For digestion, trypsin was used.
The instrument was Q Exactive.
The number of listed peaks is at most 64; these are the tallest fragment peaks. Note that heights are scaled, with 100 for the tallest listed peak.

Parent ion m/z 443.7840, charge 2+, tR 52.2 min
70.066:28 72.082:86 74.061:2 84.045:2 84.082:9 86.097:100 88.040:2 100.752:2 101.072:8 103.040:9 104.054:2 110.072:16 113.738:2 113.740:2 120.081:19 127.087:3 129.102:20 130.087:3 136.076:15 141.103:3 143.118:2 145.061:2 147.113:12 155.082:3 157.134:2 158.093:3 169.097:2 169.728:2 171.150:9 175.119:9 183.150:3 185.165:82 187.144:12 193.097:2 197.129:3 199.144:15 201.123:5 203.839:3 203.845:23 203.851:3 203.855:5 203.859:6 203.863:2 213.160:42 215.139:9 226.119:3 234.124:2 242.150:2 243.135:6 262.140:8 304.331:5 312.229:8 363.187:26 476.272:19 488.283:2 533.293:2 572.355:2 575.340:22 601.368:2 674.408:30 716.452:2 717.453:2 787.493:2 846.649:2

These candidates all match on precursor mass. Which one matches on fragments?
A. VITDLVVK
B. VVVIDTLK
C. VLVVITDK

Answer: C, VLVVITDK.

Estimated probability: 99%
Fragment assignments: 72.082 -> imm(V) | 74.061 -> imm(T) | 84.082 -> imm(K-NH3) | 86.097 -> imm(L/I) | 88.040 -> imm(D) | 129.102 -> y1-H2O | 130.087 -> y1-NH3 | 147.113 -> y1 | 171.150 -> internal VV-CO | 185.165 -> a2 | 187.144 -> internal IT-CO | 197.129 -> internal IT-H2O | 199.144 -> internal VV | 213.160 -> b2 | 215.139 -> internal IT | 262.140 -> y2 | 312.229 -> b3 | 363.187 -> y3 | 476.272 -> y4 | 575.340 -> y5 | 674.408 -> y6 | 787.493 -> y7